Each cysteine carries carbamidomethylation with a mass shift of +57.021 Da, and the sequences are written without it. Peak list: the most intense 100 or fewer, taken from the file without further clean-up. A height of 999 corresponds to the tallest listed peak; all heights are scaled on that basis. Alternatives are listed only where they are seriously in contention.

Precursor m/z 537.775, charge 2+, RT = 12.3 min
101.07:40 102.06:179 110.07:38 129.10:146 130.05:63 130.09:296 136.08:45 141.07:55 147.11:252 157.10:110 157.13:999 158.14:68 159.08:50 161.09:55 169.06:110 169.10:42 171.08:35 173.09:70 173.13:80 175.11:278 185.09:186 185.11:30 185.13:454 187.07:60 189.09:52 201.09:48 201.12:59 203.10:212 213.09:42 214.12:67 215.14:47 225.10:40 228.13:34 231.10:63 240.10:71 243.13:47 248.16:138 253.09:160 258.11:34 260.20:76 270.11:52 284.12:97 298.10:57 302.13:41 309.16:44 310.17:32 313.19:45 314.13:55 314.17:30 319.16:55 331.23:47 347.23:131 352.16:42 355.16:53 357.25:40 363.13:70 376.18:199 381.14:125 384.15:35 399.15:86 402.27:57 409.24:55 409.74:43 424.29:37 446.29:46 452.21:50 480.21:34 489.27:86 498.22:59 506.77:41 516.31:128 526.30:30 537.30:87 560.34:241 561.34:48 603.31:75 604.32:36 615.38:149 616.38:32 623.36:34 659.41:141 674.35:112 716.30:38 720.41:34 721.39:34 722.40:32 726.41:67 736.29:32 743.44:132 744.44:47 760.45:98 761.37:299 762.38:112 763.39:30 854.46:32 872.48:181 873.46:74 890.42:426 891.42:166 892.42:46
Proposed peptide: ALESANLGGDK, 0.99
Modified residues: none | Calculated monoisotopic mass: 1073.5353 Da | Explained intensity: 42% | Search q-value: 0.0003 | Neutral mass: 1073.535 Da
Peaks accounted for:
y1+ 147.11
y3+ 319.16
y4+ 376.18
y5+ 489.27
y6+ 603.31
y7+ 674.35
y8+ 761.37
y9+ 890.42
b2+ 185.13
b3+ 314.17
y1-H2O+ 129.10
y1-NH3+ 130.09
y3-NH3+ 302.13
a2+ 157.13
int LGG 228.13
Imm-E 102.06
a2+ M+1 158.14
y8+ M+1 762.38
y8+ M+2 763.39
y9+ M+1 891.42
y9+ M+2 892.42
Probably mixed in: TTEQVNAALK, charge 2, m/z 537.79; its peaks: b2+ 203.10, y2+ 260.20, y3+ 331.23, y4+ 402.27, y5+ 516.31, y6+ 615.38, y7+ 743.44, y8+ 872.48

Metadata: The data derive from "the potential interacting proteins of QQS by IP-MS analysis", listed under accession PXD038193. Sample source (organism): Arabidopsis thaliana. Sample conditions: material: anthers; time: flower stage 12-15; genotype: QQS overexpression (35S:QQS-Flag); extract: anti-FLAG immunoprecipitation. The peptides result from digestion with trypsin. Instrument: LTQ, HCD.